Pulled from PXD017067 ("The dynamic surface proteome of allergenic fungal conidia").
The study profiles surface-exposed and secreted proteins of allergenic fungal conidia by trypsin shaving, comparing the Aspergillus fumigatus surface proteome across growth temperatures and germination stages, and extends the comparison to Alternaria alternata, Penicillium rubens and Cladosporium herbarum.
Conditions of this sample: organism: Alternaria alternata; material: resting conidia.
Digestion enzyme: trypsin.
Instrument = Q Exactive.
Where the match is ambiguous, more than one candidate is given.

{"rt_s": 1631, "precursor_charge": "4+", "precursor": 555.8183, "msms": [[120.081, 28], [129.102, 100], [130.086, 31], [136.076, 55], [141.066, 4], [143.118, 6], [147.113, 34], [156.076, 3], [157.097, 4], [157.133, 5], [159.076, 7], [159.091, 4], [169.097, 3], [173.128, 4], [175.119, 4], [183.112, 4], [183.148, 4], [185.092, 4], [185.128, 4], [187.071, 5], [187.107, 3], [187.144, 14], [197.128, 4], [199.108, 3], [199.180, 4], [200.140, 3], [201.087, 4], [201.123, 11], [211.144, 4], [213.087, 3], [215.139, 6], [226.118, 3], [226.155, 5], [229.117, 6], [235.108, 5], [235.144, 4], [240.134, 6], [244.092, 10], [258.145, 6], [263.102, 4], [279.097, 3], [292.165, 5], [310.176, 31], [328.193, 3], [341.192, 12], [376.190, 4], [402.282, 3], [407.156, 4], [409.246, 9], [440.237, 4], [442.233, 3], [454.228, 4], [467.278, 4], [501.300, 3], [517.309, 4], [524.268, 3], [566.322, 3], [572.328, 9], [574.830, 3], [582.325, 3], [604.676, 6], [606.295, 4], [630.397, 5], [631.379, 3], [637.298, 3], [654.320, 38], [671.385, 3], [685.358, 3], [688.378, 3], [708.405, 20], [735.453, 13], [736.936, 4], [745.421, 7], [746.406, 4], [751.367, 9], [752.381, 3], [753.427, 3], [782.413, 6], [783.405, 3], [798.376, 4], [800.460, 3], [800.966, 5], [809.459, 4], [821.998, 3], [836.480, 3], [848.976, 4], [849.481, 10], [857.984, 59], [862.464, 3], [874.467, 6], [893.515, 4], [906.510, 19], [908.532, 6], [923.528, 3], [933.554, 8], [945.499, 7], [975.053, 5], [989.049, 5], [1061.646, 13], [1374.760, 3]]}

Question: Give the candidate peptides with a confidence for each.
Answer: PPSRPTDKPLRLPLQDVYK (prob. 99%)

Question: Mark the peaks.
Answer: 129.102 y1-H2O, 130.086 y1-NH3, 136.076 imm(Y), 147.113 y1, 292.165 y2-H2O, 310.176 y2, 341.192 internal PSR, 376.190 b7^2, 409.246 y3, 440.237 b8^2, 454.228 internal PLQD, 524.268 y4, 566.322 y9^2, 604.676 b16^3, 654.320 internal PSRPTD, 708.405 y18^3, 735.453 y12^2, 751.367 b7, 862.464 y7, 906.510 b16^2

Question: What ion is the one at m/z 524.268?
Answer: That's y4 at m/z 524.268, in other words the last 4 residues (DVYK), charge 1+.

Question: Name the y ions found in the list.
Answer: y1, y2, y3, y4, y7, y9, y12 and y18.

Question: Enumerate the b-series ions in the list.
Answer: b7, b8 and b16.